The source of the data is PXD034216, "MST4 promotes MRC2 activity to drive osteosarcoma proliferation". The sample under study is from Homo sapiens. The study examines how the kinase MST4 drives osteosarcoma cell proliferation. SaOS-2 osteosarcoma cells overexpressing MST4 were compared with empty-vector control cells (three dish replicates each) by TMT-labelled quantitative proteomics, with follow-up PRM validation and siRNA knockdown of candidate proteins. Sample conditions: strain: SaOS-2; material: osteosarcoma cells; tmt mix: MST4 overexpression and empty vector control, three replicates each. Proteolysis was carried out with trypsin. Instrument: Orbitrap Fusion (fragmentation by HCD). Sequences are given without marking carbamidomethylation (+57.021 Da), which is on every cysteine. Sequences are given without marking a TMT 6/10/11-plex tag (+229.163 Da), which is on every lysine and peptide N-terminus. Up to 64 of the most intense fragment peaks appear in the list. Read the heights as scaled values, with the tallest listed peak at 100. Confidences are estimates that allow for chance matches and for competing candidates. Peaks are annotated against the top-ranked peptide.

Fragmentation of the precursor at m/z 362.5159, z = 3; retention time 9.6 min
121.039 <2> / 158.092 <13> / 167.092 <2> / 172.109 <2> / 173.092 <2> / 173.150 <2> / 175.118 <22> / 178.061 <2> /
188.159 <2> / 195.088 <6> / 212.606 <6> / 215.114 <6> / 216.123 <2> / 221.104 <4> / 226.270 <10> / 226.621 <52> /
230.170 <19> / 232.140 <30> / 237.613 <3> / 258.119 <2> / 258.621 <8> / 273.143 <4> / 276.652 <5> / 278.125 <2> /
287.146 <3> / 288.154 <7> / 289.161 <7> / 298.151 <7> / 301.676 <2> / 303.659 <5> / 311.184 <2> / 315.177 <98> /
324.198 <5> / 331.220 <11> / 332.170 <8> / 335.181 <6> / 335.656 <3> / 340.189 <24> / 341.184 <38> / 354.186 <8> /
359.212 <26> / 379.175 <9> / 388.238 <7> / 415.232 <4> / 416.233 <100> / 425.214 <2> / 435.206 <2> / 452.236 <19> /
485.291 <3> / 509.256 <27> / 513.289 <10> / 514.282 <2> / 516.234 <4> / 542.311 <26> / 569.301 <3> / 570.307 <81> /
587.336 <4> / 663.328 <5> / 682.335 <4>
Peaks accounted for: 175.118 (y1); 232.140 (y2); 379.175 (y3); 516.234 (y4); 258.621 (y4 2+); 335.656 (y6 2+); 359.212 (b1); 416.233 (b2); 513.289 (b3); 570.307 (b4); 354.186 (b5 2+); 158.092 (y1-NH3); 215.114 (y2-NH3); 315.177 (y3-CH4SO); 452.236 (y4-CH4SO); 226.621 (y4-CH4SO 2+); 509.256 (y5-CH4SO); 303.659 (y6-CH4SO 2+); 663.328 (y7-CH4SO); 331.220 (a1); 388.238 (a2); 485.291 (a3); 542.311 (a4); 341.184 (prec-CH4SO 3+); 167.092 (int GH-CO); 195.088 (int GH); 230.170 (cleaved tag)
Candidates:
#1 EGPGHM[+15.9949]GR [99%]
Error: -2.6 ppm
Cleavages seen: 7 of 7
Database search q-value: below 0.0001
Protein: Dynamin-binding protein (DNMBP, Q6XZF7)
Organism: Homo sapiens
Precursor neutral mass: 1084.526 Da
Residues whose order the peaks leave open: none